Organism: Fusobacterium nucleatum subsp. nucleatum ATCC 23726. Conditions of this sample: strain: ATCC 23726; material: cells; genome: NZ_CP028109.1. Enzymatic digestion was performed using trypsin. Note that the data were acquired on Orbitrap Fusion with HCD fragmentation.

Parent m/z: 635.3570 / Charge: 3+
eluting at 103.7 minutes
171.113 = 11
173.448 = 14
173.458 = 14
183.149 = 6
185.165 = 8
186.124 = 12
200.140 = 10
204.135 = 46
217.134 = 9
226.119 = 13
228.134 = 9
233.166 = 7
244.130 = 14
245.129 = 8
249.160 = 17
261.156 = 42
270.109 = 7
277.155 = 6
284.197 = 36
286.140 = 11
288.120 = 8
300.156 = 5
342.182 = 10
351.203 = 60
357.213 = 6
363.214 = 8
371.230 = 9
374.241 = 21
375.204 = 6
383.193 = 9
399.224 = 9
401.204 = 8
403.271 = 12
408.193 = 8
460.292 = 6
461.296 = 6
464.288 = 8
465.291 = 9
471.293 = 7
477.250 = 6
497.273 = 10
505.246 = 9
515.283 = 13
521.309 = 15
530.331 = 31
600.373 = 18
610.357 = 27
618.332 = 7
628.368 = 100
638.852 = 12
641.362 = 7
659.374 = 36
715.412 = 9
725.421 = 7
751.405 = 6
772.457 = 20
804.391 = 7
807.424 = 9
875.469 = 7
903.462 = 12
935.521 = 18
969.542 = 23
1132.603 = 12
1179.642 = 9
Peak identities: internal IN-CO at 200.14, internal PF-CO at 217.13, internal IN at 228.13, y2-NH3 at 244.13, internal PF at 245.13, internal YI-CO at 249.16, y2 at 261.16, internal DAT-H2O at 270.11, internal YI at 277.16, internal VDA at 286.14, internal DAT at 288.12, internal IEG at 300.16, internal PPF at 342.18, y3-NH3 at 357.21, b7++ at 363.21, y3 at 374.24, internal IEGV at 399.22, internal DATI at 401.20, internal PFY at 408.19, b5-H2O at 497.27, internal PPFY at 505.25, b5 at 515.28, y5 at 530.33, a6 at 600.37, b6-H2O at 610.36, internal PPFYI at 618.33, b6 at 628.37, y11++ at 638.85, y6-H2O at 641.36, y6 at 659.37, b7 at 725.42, y7 at 772.46, y8 at 935.52, b9 at 969.54, b10 at 1132.60, y10 at 1179.64
Candidate: KVDATIPPFYIEGVINK
Chance of being right: 99%
Close rivals: nothing close
Modified residues: none | Molecular formula: C90H142N20O25 | Monoisotopic mass: 1903.0455 Da | Error: +1.9 ppm | Matched intensity: 61% | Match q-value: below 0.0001 | From protein: Pyruvate kinase (pyk, D5RFQ4) | Protein's organism: Fusobacterium nucleatum | Order not shown by the fragments: K1-T5, P8-F9, G13-V14, N16-K17